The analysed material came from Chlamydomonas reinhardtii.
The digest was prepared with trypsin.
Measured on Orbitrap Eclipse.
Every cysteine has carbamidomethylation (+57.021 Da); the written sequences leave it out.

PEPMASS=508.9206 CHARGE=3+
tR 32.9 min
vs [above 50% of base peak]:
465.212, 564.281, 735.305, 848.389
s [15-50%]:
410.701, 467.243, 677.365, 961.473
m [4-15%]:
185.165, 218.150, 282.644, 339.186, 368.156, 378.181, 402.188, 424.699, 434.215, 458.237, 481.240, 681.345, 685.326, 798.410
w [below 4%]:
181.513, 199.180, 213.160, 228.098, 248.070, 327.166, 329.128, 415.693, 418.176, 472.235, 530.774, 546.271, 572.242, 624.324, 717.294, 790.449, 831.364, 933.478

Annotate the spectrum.
y2 +AK = 218.150, y3 +C = 378.181, y4 +S = 465.212, y5 +V = 564.281, y5(2+) = 282.644, y6 +L = 677.365, y6(2+) = 339.186, y7 +L = 790.449, y10(2+) +EGD = 546.271, y11(2+) +R = 624.324, y12(2+) +N = 681.345, b3 +YNR = 434.215, b6 +EGD = 735.305, b6(2+) = 368.156, b7 +L = 848.389, b7(2+) = 424.699, b8 +L = 961.473, b8(2+) = 481.240, b9(2+) +V = 530.774, b6-18 = 717.294, b7-17 = 831.364, b7-18(2+) = 415.693, b8-18(2+) = 472.235, a8 = 933.478, int. LV-28 = 185.165, int. LV = 213.160, int. SC = 248.070, int. VSCA = 418.176

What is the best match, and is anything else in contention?
YNREGDLLVSCAK
P(correct): 99%